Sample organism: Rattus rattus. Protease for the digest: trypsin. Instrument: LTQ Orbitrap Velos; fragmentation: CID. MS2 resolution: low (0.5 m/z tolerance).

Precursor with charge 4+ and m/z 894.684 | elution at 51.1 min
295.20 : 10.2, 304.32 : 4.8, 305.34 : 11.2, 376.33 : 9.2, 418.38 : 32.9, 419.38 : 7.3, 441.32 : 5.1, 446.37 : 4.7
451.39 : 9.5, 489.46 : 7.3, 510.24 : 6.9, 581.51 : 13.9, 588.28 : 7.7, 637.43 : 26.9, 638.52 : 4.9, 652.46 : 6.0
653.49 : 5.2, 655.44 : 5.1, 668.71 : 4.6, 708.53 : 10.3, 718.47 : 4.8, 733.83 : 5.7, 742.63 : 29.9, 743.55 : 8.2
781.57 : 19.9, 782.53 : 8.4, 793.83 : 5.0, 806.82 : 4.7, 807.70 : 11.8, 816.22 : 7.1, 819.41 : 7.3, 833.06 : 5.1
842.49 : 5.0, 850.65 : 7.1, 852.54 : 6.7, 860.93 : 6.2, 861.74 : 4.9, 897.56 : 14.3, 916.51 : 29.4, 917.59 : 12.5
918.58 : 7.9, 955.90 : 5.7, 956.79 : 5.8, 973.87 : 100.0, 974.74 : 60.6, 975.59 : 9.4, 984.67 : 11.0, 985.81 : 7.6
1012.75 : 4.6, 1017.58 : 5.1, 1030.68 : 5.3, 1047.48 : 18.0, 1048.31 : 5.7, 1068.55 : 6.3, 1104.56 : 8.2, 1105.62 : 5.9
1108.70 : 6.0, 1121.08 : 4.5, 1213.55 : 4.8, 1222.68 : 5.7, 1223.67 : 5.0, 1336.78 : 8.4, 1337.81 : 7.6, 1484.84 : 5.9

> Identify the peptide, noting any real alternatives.
(+304.21)-IYAEDPDNNFM(+15.99)PGAGPLVHLSTPPPDM(+15.99)STR
How sure: 99%

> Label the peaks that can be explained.
y4 510.24; y7 819.41; y8 916.51; y9 1017.58; y10 1104.56; y16++ 860.93; y19++ 973.87; y20++ 1047.48; b1 418.38; b2 581.51; b3 652.46; b4 781.57; b7 1108.70; b8 1222.68; b9 1336.78; b10++ 742.63; b1 iso1 419.38; b4 iso1 782.53; y8 iso1 917.59; y10 iso1 1105.62; b8 iso1 1223.67; b9 iso1 1337.81

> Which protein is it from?
Methylcrotonoyl-CoA carboxylase subunit alpha, mitochondrial (Mccc1, Q5I0C3, Rattus norvegicus), residues 382 to 411.

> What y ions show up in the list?
y4, y7, y8, y9, y10, y16, y19 and y20.

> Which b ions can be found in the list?
b1, b2, b3, b4, b7, b8, b9 and b10.